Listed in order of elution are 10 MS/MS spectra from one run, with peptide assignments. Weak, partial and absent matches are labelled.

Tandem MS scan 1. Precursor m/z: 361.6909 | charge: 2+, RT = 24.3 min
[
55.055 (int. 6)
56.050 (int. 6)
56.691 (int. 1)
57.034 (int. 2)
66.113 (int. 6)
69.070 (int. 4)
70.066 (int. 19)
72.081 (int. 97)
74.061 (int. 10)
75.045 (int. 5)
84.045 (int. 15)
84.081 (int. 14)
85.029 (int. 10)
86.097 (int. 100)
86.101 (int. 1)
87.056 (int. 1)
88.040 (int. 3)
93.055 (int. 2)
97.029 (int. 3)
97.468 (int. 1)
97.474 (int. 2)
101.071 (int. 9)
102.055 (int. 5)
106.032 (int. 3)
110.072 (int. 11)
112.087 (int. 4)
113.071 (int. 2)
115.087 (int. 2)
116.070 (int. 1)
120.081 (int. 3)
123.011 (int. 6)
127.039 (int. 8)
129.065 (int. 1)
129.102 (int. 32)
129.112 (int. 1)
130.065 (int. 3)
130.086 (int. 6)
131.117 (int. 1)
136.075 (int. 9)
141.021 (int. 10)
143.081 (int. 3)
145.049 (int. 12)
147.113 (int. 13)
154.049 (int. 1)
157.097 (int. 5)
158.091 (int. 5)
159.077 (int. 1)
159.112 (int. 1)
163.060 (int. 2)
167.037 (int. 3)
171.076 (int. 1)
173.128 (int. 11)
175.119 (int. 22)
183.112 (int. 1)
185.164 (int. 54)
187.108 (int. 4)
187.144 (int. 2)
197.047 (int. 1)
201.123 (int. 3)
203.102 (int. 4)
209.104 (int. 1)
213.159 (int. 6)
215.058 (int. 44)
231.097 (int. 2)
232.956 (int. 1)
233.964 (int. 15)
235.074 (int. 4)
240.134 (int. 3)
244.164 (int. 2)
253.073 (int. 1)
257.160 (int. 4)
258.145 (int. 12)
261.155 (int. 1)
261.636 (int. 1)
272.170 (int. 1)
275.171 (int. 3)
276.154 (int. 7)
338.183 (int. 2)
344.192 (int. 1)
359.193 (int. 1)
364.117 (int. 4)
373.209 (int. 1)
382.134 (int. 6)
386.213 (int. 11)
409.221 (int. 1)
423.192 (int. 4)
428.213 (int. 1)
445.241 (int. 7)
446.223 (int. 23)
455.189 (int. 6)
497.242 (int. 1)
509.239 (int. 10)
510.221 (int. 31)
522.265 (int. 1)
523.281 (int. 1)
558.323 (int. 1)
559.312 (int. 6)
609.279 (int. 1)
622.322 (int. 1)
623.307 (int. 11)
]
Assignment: not identified

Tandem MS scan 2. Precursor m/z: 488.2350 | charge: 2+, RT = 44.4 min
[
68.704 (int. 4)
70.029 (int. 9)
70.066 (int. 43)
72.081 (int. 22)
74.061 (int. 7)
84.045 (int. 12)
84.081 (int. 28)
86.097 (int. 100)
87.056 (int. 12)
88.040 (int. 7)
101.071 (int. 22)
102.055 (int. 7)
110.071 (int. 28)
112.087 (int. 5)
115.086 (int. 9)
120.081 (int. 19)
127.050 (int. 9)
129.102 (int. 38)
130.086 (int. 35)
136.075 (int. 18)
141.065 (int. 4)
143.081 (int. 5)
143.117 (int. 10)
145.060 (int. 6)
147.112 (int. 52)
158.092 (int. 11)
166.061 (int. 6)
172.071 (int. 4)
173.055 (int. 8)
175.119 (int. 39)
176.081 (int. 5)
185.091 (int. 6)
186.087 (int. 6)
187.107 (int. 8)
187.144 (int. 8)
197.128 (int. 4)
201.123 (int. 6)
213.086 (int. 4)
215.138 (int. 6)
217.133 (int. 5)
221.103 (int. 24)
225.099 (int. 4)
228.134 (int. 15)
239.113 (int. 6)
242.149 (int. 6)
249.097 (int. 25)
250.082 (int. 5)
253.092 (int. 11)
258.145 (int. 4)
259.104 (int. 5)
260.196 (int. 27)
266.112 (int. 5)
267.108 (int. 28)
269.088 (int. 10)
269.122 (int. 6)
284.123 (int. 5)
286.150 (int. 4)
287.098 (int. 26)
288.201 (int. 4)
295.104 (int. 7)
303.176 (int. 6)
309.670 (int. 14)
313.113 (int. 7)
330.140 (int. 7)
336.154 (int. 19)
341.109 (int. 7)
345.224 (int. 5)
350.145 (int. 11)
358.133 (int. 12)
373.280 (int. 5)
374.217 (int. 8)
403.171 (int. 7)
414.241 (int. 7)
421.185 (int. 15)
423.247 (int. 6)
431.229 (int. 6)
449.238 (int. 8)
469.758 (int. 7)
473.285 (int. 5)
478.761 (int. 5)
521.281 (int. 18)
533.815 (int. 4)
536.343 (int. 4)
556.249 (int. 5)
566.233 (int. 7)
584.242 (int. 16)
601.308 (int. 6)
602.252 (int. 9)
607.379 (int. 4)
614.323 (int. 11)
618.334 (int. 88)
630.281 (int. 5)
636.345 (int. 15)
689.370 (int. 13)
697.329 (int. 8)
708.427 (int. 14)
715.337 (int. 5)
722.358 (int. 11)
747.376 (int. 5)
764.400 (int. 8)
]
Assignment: N[Deamidated]GNAPFAQR
Certainty: good, 95%
Could also be: NGN[Deamidated]APFAQR, speculative, 5%
Peak labels (first sequence): 175.119 y1+ | 303.176 y2+ | 374.217 y3+ | 521.281 y4+ | 618.334 y5+ | 309.670 y5++ | 689.370 y6+ | 173.055 b2+ | 287.098 b3+ | 358.133 b4+ | 602.252 b6+ | 158.092 y1-NH3+ | 286.150 y2-NH3+ | 601.308 y5-NH3+ | 269.088 b3-H2O+ | 341.109 b4-NH3+ | 584.242 b6-H2O+ | 88.040 a1+ | 145.060 a2+ | 259.104 a3+ | 330.140 a4+ | 70.066 imm. P | 84.045 imm. Q-NH3 | 87.056 imm. N | 101.071 imm. Q | 112.087 imm. R-NH3 | 120.081 imm. F

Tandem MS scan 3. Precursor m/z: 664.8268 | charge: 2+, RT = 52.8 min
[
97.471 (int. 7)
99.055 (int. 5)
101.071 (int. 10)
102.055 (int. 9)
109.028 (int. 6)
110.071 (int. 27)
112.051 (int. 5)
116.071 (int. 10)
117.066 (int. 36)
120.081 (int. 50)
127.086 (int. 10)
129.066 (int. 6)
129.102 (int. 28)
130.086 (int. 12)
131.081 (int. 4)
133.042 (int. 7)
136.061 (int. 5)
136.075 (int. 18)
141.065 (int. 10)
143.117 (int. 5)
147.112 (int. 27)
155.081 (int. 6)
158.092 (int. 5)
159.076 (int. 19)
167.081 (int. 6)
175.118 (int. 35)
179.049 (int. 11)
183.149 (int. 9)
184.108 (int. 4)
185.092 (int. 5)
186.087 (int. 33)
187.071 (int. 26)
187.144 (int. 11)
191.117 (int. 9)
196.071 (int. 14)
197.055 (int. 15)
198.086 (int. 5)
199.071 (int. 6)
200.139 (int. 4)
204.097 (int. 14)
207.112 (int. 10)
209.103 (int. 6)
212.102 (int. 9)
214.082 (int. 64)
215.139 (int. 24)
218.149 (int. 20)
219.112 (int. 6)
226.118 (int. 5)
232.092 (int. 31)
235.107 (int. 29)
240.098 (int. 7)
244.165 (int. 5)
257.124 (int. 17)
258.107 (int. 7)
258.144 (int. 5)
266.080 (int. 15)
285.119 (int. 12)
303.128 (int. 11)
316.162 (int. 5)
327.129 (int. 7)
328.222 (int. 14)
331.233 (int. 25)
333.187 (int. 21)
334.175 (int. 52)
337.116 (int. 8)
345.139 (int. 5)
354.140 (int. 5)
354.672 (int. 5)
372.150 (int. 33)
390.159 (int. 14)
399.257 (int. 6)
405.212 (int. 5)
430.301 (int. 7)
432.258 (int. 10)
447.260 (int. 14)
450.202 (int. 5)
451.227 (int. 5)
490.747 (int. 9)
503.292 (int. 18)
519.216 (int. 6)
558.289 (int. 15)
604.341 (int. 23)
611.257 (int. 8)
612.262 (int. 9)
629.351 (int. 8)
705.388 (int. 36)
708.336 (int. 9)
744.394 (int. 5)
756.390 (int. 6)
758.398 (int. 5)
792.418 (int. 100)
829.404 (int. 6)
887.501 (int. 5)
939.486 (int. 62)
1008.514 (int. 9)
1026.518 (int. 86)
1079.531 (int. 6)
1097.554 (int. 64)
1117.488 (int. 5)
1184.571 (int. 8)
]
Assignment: [Carbamidomethyl]-SSASFSTTAVSAR
Certainty: fair, 70%
Peak labels: 175.118 y1+ | 333.187 y3+ | 432.258 y4+ | 503.292 y5+ | 604.341 y6+ | 705.388 y7+ | 792.418 y8+ | 939.486 y9+ | 1026.518 y10+ | 1097.554 y11+ | 232.092 b2+ | 303.128 b3+ | 390.159 b4+ | 158.092 y1-NH3+ | 316.162 y3-NH3+ | 1008.514 y10-H2O+ | 214.082 b2-H2O+ | 285.119 b3-H2O+ | 372.150 b4-H2O+ | 519.216 b5-H2O+ | 117.066 a1+ | 204.097 a2+ | 131.081 int SA-CO | 141.065 int SA-H2O | 159.076 int SA | 207.112 int SF-CO | 235.107 int SF | 258.144 int AVS | 120.081 imm. F

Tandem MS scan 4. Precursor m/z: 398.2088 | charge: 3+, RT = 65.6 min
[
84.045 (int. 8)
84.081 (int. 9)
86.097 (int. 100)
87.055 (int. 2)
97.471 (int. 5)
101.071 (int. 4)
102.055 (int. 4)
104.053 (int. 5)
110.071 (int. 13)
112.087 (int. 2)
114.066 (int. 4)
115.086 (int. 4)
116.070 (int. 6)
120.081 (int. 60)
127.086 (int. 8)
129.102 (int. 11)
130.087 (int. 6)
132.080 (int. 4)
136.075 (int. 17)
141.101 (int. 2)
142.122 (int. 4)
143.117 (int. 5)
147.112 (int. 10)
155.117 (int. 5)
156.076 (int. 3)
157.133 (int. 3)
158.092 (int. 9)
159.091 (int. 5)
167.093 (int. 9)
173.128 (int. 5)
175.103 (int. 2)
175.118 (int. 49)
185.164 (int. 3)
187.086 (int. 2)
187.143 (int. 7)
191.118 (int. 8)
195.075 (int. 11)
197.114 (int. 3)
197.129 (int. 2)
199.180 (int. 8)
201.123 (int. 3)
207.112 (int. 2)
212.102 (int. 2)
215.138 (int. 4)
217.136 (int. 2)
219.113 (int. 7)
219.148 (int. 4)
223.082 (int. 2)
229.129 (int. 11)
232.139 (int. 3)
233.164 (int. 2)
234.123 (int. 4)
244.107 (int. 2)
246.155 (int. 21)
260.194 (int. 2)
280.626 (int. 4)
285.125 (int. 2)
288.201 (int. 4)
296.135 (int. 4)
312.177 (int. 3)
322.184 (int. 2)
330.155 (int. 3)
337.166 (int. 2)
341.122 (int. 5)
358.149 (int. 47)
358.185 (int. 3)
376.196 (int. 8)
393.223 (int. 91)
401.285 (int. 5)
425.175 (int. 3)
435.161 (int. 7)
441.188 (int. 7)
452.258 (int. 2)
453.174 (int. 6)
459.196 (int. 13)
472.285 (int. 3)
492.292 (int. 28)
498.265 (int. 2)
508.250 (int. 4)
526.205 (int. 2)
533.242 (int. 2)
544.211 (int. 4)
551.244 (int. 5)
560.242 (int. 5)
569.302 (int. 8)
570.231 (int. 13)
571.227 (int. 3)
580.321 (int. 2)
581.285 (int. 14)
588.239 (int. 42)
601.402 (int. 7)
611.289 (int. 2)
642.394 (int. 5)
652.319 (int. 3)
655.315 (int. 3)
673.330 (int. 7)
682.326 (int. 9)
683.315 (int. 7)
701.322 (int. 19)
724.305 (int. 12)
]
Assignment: [Carbamidomethyl]-YHTEIVFAR
Certainty: tentative, 55%
Could also be: YH[Carbamidomethyl]TEIVFAR, speculative, 20%
Peak labels (first sequence): 175.118 y1+ | 246.155 y2+ | 393.223 y3+ | 197.114 y3++ | 492.292 y4+ | 358.149 b2+ | 459.196 b3+ | 588.239 b4+ | 701.322 b5+ | 158.092 y1-NH3+ | 229.129 y2-NH3+ | 376.196 y3-NH3+ | 441.188 b3-H2O+ | 570.231 b4-H2O+ | 683.315 b5-H2O+ | 330.155 a2+ | 560.242 a4+ | 673.330 a5+ | 191.118 int FA-CO | 219.113 int FA | 84.045 imm. E-H2O | 86.097 imm. L/I | 102.055 imm. E | 110.071 imm. H | 112.087 imm. R-NH3 | 120.081 imm. F | 136.075 imm. Y

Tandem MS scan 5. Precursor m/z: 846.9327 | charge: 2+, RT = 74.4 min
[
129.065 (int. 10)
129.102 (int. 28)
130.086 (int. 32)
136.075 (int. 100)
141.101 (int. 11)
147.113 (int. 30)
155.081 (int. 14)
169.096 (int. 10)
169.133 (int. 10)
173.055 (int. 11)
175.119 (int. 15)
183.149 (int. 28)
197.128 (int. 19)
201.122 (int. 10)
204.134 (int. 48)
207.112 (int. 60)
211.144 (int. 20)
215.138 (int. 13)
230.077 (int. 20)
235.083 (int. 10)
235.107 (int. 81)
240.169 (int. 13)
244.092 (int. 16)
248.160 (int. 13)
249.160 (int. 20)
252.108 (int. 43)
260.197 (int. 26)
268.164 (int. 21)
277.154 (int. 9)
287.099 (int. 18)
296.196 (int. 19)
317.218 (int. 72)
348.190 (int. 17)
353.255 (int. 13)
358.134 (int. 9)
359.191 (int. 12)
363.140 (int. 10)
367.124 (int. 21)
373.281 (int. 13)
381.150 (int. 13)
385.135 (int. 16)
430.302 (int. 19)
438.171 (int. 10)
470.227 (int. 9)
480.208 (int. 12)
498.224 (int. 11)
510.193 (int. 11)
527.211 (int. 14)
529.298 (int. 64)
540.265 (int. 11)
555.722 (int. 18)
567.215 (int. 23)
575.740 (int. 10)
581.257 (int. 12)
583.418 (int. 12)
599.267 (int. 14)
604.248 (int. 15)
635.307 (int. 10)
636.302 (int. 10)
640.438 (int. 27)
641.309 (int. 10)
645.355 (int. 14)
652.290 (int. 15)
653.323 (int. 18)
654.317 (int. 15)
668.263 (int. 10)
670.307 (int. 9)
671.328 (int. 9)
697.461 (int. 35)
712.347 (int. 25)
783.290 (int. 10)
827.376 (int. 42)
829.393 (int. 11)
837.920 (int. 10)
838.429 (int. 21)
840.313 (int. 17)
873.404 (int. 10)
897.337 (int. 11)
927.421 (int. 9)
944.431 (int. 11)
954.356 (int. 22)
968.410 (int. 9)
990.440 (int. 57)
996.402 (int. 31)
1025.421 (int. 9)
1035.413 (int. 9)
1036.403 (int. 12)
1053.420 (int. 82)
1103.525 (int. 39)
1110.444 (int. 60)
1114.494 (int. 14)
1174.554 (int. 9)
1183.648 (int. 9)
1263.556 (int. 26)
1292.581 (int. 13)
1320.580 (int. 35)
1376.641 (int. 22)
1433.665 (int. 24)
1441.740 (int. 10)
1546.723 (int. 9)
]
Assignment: HNEETGD[Carbamidomethyl]NVGPLIIK
Certainty: tentative, 55%
Peak labels: 147.113 y1+ | 260.197 y2+ | 373.281 y3+ | 583.418 y5+ | 640.438 y6+ | 1441.740 y13+ | 252.108 b2+ | 381.150 b3+ | 510.193 b4+ | 668.263 b6+ | 840.313 b7+ | 954.356 b8+ | 1053.420 b9+ | 527.211 b9++ | 1110.444 b10+ | 555.722 b10++ | 604.248 b11++ | 1320.580 b12+ | 1433.665 b13+ | 129.102 y1-H2O+ | 130.086 y1-NH3+ | 235.083 b2-NH3+ | 363.140 b3-H2O+ | 1035.413 b9-H2O+ | 1036.403 b9-NH3+ | 1025.421 a9+ | 1292.581 a12+ | 837.920 parent-H2O++ | 268.164 int GPL

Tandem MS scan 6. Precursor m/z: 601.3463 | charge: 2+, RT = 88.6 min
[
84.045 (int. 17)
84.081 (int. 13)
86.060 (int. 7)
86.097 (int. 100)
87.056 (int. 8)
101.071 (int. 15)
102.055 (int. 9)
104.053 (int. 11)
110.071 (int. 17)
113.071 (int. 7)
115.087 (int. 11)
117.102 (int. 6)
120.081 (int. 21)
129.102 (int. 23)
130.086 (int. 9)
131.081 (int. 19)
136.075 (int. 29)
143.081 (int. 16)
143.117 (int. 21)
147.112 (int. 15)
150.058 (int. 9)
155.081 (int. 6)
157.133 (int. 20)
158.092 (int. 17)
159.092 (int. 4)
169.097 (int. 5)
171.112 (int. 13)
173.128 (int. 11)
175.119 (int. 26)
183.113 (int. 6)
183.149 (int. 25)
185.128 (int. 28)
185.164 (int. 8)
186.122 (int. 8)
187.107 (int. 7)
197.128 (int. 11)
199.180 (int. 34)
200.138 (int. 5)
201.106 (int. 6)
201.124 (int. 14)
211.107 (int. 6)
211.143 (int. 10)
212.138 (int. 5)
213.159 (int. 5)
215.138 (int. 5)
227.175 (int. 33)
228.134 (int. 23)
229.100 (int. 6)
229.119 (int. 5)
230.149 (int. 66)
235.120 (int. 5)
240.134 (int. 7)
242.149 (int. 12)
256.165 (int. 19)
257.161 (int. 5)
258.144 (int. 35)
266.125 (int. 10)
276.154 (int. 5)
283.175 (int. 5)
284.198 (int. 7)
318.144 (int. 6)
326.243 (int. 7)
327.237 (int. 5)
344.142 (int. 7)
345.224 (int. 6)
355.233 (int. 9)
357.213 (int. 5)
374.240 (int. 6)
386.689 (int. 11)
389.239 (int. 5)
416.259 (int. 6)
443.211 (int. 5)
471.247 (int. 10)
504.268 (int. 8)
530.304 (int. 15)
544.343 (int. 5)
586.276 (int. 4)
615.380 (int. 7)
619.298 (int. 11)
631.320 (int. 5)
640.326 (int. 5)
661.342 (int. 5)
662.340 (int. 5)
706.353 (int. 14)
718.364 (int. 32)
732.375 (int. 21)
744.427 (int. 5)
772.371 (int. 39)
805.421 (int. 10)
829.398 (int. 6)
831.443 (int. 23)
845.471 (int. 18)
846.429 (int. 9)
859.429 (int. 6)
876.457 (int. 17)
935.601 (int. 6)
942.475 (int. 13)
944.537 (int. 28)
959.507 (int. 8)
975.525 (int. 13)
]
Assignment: [Carbamidomethyl]-TVVTEAGNLLK
Certainty: tentative, 45%
Peak labels: 147.112 y1+ | 544.343 y5+ | 615.380 y6+ | 744.427 y7+ | 845.471 y8+ | 944.537 y9+ | 258.144 b2+ | 357.213 b3+ | 829.398 b8+ | 942.475 b9+ | 129.102 y1-H2O+ | 130.086 y1-NH3+ | 240.134 b2-H2O+ | 640.326 b6-H2O+ | 131.081 a1+ | 230.149 a2+ | 84.045 imm. E-H2O | 84.081 imm. K-NH3 | 86.097 imm. L/I | 87.056 imm. N | 102.055 imm. E

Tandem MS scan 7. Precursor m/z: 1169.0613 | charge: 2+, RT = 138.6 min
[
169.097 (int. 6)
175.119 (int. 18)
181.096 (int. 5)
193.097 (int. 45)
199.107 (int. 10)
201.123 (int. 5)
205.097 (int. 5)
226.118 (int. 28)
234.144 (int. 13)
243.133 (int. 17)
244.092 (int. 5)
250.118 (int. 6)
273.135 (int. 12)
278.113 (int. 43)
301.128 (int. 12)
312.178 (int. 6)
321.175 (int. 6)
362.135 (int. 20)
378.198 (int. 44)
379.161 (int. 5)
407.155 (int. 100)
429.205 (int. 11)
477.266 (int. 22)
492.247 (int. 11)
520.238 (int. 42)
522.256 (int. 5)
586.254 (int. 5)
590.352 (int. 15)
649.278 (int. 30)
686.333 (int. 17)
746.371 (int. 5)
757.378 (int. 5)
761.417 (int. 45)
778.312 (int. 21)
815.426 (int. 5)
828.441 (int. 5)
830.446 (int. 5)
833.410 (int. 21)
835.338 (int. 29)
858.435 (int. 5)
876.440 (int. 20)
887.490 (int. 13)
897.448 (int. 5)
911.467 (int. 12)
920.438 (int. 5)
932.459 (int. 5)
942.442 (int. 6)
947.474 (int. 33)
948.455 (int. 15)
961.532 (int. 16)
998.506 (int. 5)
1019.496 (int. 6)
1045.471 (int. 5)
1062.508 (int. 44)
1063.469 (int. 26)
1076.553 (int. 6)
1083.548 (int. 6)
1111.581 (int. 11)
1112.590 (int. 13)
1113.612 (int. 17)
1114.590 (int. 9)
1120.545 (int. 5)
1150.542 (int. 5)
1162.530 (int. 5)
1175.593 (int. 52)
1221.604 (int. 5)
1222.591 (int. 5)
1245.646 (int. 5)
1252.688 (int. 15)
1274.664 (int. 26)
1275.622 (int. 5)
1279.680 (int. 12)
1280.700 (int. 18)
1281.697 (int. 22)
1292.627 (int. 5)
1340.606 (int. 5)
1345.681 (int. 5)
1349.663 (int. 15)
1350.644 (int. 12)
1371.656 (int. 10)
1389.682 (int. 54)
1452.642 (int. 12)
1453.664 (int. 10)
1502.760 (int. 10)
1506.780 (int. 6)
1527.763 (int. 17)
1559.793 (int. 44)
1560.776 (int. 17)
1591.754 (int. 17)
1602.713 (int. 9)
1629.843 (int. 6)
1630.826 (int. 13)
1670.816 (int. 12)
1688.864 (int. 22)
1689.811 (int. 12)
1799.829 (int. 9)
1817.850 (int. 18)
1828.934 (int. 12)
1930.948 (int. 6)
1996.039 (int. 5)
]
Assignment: [Carbamidomethyl]-YGELEEGIDVLDADGNLVGSSK
Certainty: fair, 75%
Peak labels: 234.144 y2+ | 321.175 y3+ | 378.198 y4+ | 477.266 y5+ | 590.352 y6+ | 761.417 y8+ | 876.440 y9+ | 947.474 y10+ | 1062.508 y11+ | 1175.593 y12+ | 1274.664 y13+ | 1389.682 y14+ | 1502.760 y15+ | 1559.793 y16+ | 1688.864 y17+ | 1817.850 y18+ | 1930.948 y19+ | 278.113 b2+ | 407.155 b3+ | 520.238 b4+ | 649.278 b5+ | 778.312 b6+ | 835.338 b7+ | 1063.469 b9+ | 1162.530 b10+ | 1275.622 b11+ | 858.435 y9-H2O+ | 1045.471 y11-NH3+ | 1371.656 y14-H2O+ | 686.333 y14-H2O++ | 1670.816 y17-H2O+ | 193.097 a1+ | 250.118 a2+ | 379.161 a3+ | 492.247 a4+ | 243.133 int EL | 244.092 int ADG

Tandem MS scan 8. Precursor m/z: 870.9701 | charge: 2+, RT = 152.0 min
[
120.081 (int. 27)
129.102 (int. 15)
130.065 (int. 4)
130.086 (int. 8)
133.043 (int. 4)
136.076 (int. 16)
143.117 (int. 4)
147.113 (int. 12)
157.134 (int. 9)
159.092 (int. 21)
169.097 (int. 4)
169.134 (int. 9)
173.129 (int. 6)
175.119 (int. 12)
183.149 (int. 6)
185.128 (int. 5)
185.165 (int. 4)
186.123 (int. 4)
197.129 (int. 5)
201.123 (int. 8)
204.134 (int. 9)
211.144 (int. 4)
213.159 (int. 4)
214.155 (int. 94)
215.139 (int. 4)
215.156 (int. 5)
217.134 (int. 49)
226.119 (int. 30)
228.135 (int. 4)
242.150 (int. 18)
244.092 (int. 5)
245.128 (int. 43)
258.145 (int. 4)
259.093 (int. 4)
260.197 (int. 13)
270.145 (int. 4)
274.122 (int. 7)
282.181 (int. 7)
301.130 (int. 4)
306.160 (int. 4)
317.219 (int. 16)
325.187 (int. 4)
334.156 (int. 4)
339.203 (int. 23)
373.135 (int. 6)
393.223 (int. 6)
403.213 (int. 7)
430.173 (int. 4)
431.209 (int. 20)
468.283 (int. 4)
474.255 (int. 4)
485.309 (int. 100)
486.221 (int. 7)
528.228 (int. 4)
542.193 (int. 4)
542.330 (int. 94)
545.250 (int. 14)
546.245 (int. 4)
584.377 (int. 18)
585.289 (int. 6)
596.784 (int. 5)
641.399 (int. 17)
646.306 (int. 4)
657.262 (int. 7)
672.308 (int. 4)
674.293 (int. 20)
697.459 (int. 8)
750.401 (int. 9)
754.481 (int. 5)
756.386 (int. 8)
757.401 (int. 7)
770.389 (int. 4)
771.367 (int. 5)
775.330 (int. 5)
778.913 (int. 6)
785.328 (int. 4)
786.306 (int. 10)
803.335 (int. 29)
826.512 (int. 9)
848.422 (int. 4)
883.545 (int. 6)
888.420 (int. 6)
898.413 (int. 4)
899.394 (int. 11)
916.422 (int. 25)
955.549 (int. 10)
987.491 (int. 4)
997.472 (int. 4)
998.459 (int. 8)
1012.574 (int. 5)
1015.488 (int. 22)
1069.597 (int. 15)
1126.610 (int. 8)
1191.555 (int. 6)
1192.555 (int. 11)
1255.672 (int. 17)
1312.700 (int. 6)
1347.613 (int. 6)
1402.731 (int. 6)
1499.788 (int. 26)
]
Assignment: unassigned

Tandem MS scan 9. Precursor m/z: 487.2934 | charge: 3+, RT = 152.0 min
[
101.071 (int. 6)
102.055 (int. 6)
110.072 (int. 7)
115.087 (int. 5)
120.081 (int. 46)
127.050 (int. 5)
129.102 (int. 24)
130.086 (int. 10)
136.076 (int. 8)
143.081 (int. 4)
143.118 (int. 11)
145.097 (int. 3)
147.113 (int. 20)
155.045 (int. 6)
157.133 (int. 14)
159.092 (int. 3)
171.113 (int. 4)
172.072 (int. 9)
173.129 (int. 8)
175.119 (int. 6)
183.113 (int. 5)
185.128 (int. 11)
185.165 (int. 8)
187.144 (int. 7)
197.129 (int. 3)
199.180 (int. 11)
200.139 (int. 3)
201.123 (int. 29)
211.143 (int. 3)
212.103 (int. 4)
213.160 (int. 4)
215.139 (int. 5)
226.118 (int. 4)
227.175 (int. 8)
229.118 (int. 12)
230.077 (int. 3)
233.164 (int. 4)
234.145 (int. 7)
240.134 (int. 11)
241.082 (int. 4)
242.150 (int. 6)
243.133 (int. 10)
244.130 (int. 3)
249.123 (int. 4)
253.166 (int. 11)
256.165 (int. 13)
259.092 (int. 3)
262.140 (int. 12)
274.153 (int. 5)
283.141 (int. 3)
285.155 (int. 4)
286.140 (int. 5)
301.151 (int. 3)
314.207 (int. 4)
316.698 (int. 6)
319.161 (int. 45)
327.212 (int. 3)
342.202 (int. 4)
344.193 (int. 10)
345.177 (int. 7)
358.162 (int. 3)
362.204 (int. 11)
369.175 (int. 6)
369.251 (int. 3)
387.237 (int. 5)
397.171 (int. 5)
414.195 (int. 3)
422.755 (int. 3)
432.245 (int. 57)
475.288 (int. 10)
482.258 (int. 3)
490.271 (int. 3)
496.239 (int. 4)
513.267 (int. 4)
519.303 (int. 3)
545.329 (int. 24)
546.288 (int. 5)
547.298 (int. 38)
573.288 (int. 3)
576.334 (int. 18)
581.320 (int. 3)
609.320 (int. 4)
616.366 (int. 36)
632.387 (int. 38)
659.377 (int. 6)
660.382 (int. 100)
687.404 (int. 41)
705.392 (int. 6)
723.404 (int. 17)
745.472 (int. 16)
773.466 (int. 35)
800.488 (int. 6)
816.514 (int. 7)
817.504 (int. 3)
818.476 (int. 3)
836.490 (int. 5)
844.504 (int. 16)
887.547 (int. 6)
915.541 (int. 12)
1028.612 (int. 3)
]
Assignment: [Carbamidomethyl]-LRYGLLAAILGDK
Certainty: fair, 80%
Peak labels: 147.113 y1+ | 262.140 y2+ | 319.161 y3+ | 432.245 y4+ | 545.329 y5+ | 616.366 y6+ | 687.404 y7+ | 800.488 y8+ | 171.113 b1+ | 327.212 b2+ | 547.298 b4+ | 274.153 b4++ | 660.382 b5+ | 773.466 b6+ | 387.237 b6++ | 844.504 b7+ | 422.755 b7++ | 915.541 b8+ | 129.102 y1-H2O+ | 130.086 y1-NH3+ | 244.130 y2-H2O+ | 301.151 y3-H2O+ | 143.118 a1+ | 519.303 a4+ | 632.387 a5+ | 745.472 a6+ | 816.514 a7+ | 887.547 a8+ | 115.087 int AA-CO | 143.081 int AA | 157.133 int LA-CO | 185.128 int LA | 199.180 int LL-CO | 227.175 int LL | 256.165 int LAA | 286.140 int LGD | 369.251 int LLAA | 136.076 imm. Y

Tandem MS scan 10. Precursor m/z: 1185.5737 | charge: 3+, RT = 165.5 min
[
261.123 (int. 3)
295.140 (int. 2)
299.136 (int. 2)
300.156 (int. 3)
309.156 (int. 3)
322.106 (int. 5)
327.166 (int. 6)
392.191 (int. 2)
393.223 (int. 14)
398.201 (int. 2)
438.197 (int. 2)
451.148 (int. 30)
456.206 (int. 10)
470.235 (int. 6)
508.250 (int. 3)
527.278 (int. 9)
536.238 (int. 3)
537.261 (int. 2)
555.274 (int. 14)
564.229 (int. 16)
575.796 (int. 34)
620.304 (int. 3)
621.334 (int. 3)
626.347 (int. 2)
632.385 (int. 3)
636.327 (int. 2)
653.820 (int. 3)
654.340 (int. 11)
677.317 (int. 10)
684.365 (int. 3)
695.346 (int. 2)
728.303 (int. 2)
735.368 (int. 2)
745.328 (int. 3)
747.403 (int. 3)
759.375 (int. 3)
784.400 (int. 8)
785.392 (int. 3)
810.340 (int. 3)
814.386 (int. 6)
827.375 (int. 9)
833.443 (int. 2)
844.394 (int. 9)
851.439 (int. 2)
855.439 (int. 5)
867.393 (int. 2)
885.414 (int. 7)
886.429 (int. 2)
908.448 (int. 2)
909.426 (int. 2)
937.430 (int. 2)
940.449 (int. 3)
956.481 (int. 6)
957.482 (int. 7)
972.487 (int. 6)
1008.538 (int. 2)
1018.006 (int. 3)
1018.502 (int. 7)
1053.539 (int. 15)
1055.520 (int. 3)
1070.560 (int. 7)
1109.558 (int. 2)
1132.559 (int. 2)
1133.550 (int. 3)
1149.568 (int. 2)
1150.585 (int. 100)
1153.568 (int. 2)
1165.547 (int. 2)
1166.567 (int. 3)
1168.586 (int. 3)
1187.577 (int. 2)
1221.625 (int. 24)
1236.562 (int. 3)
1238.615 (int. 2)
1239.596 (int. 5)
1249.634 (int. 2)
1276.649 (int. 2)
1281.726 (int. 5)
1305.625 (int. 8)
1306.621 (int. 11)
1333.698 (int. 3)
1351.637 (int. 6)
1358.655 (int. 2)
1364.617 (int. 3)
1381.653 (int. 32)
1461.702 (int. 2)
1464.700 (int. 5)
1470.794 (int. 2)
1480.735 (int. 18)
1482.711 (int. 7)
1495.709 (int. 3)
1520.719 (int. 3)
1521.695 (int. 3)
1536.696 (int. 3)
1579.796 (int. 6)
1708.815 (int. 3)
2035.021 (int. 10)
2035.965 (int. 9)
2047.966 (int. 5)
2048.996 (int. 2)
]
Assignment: C[Trioxidation]LGELIC[Carbamidomethyl]TLNAANVPAGTEVVC[Carbamidomethyl]APPTAYIDFAR
Certainty: good, 85%
Peak labels: 393.223 y3+ | 508.250 y4+ | 621.334 y5+ | 784.400 y6+ | 855.439 y7+ | 956.481 y8+ | 1053.539 y9+ | 527.278 y9++ | 1150.585 y10+ | 575.796 y10++ | 1221.625 y11+ | 1381.653 y12+ | 1480.735 y13+ | 1579.796 y14+ | 1708.815 y15+ | 2035.021 y19+ | 1018.006 y19++ | 322.106 b3+ | 451.148 b4+ | 564.229 b5+ | 677.317 b6+ | 1236.562 b11+ | 1520.719 b14+ | 470.235 y8-NH3++ | 1132.559 y10-H2O+ | 1133.550 y10-NH3+ | 1364.617 y12-NH3+ | 536.238 a5+ | 300.156 int LGE | 327.166 int PAGT | 456.206 int PAGTE | 555.274 int PAGTEV | 957.482 y8+ iso1 | 1018.502 y19++ iso1

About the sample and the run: The sample under study is from Mus musculus. Conditions of this sample: genotype: wild type. Proteins were subjected to digestion with trypsin. Mass spectrometer: Q Exactive Plus. Fragmentation method: HCD.